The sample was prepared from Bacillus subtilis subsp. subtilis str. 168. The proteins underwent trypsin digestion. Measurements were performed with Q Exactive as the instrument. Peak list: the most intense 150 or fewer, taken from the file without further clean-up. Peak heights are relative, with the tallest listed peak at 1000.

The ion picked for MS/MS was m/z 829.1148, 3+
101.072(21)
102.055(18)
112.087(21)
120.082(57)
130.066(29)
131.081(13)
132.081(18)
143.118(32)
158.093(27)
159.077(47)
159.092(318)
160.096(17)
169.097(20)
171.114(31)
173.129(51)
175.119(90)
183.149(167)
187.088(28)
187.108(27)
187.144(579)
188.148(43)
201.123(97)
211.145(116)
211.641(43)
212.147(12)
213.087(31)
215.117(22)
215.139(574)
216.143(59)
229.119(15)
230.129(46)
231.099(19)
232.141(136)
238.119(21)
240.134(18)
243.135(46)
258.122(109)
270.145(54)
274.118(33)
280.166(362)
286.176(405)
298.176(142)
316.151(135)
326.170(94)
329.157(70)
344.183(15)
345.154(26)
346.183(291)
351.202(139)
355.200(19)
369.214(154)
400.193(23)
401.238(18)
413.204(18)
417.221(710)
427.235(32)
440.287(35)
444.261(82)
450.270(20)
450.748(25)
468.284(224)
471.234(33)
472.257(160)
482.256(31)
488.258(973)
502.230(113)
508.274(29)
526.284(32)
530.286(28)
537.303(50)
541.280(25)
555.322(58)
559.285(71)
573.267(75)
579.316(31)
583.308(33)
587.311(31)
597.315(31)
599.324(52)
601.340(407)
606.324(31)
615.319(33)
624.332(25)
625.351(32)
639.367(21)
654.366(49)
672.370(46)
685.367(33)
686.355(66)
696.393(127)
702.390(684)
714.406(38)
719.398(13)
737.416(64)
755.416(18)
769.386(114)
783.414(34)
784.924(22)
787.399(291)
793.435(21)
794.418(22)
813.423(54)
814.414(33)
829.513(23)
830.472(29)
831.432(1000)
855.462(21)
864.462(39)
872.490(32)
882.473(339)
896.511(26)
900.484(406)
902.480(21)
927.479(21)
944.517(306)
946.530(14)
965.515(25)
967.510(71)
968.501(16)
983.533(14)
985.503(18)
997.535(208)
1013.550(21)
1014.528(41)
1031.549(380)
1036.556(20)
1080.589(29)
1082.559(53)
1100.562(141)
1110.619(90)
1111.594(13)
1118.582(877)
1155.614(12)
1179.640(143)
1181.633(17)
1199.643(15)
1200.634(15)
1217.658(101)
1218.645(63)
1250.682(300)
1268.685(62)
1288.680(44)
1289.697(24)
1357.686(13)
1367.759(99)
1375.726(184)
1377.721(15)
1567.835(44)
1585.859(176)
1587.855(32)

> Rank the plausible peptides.
1. TLAWSLDIPISAVSSLETLAANGR - 0.99

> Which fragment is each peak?
175.119 -> y1; 232.141 -> y2; 346.183 -> y3; 417.221 -> y4; 488.258 -> y5; 601.340 -> y6; 702.390 -> y7; 831.432 -> y8; 944.517 -> y9; 1031.549 -> y10; 1118.582 -> y11; 1217.658 -> y12; 1288.680 -> y13; 1375.726 -> y14; 1585.859 -> y16; 793.435 -> y16(2+); 215.139 -> b2; 286.176 -> b3; 472.257 -> b4; 559.285 -> b5; 672.370 -> b6; 787.399 -> b7; 900.484 -> b8; 997.535 -> b9; 1110.619 -> b10; 1268.685 -> b12; 1367.759 -> b13; 158.093 -> y1-NH3; 215.117 -> y2-NH3; 329.157 -> y3-NH3; 400.193 -> y4-NH3; 471.234 -> y5-NH3; 685.367 -> y7-NH3; 813.423 -> y8-H2O; 1014.528 -> y10-NH3; 1100.562 -> y11-H2O; 1199.643 -> y12-H2O; 1567.835 -> y16-H2O; 784.924 -> y16-NH3(2+); 541.280 -> b5-H2O; 654.366 -> b6-H2O; 769.386 -> b7-H2O; 882.473 -> b8-H2O; 1179.640 -> b11-H2O; 1250.682 -> b12-H2O; 187.144 -> a2; 444.261 -> a4; 872.490 -> a8; 131.081 -> internal SA-CO; 143.118 -> internal AV-CO; 159.077 -> internal SA; 169.097 -> internal VS-H2O; 171.114 -> internal AV; 173.129 -> internal SL-CO; 183.149 -> internal IP-CO; 187.108 -> internal VS; 201.123 -> internal SL; 211.145 -> internal IP; 213.087 -> internal ET-H2O; 229.119 -> internal LD; 230.129 -> internal AW-CO; 231.099 -> internal ET; 243.135 -> internal LE; 258.122 -> internal AW; 274.118 -> internal WS; 280.166 -> internal PIS-H2O; 298.176 -> internal PIS; 316.151 -> internal SLD; 326.170 -> internal DIP; 344.183 -> internal LET; 345.154 -> internal AWS; 369.214 -> internal PISA; 468.284 -> internal PISAV; 502.230 -> internal WSLD; 102.055 -> imm. E; 112.087 -> imm. R-NH3; 159.092 -> imm. W; 160.096 -> imm. W isotope; 188.148 -> a2 isotope; 212.147 -> internal IP isotope; 216.143 -> b2 isotope

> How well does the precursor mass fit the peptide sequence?
The error is +0.1 ppm relative to the theoretical m/z of 829.1147.

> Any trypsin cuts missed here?
Missed cleavages: none.

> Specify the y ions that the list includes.
y1, y2, y3, y4, y5, y6, y7, y8, y9, y10, y11, y12, y13, y14 and y16.

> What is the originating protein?
tRNA threonylcarbamoyladenosine biosynthesis protein TsaB (tsaB, O05516), residues 81 to 104.